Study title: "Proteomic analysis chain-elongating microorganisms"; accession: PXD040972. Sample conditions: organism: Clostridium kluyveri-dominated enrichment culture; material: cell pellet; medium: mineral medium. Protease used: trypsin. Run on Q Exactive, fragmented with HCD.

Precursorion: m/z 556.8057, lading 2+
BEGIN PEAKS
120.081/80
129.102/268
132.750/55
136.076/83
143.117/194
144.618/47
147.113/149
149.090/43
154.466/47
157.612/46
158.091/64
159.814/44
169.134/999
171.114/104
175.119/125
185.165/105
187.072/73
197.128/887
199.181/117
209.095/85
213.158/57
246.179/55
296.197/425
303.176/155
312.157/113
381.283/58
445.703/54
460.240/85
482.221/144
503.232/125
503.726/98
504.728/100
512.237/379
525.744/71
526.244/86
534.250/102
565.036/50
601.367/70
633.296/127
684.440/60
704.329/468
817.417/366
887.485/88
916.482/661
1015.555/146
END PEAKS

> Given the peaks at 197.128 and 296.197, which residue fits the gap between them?
The gap equals 99.069 and corresponds to valine (V), which has a residue mass of 99.068.

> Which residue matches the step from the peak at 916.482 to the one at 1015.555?
Observed 99.073, residue mass 99.068, matched to valine (V).

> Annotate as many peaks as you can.
175.119: y1, 303.176: y3, 633.296: y6, 704.329: y7, 817.417: y8, 916.482: y9, 1015.555: y10, 197.128: b2, 296.197: b3, 158.091: y1-NH3, 169.134: a2, 185.165: int(VI-CO), 187.072: int(EG), 213.158: int(VI)

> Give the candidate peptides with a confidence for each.
PVVIANSEGAR
ID confidence: high

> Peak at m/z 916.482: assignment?
Peak at m/z 916.482, assigned y9: the last 9 residues (VIANSEGAR), charge 1+.